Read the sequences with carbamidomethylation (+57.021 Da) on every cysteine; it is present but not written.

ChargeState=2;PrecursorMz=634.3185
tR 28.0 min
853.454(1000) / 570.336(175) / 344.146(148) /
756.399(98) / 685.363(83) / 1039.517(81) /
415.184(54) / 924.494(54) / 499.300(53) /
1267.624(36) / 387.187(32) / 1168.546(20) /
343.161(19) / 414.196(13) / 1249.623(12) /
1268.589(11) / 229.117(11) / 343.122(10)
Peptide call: VEN[Deamidated]APADAPNIR, very high
Calculated mass: 1266.6204 Da
Precursor error: +1.6 ppm
Share of listed intensity explained: 97%
Backbone bonds with an ion: 8 of 11
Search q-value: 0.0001
Taxon: Chryseobacterium nematophagum
Order taken from the database: P9-R12
Marked peaks: b2 at 229.117, b3 at 344.146, a4 at 387.187, b4 at 415.184, y4 at 499.300, y5 at 570.336, y6 at 685.363, y7 at 756.399, y8 at 853.454, y9 at 924.494, y10 at 1039.517, y11 at 1168.546, precursor at 1267.624

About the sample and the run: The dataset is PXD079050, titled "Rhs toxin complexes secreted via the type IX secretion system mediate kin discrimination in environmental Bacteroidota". The sample was taken from Chryseobacterium nematophagum. Sample conditions: material: culture supernatant (secreted proteins); genotype: wild type; time: overnight culture; extract: TCA precipitation. Enzymatic digestion was performed using trypsin. The experiment used timsTOF HT as its mass spectrometer.